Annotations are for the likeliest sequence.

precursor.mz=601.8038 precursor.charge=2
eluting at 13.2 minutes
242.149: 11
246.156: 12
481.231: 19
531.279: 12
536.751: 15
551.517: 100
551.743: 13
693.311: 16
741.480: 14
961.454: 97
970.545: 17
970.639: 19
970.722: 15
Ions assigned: 246.156 -> y2 +AR; 961.454 -> y8; 481.231 -> y8++; 242.149 -> b2 +IQ; 536.751 -> y9-NH3++
Best match: IQAEKEEEAR, probability 0.60 or another sequence or form, probability 0.40

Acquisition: Derived from Spironucleus salmonicida. The sample: extract: native anti-HA co-immunoprecipitation eluate. Proteolytic enzyme: trypsin. MS used: Orbitrap Fusion Lumos.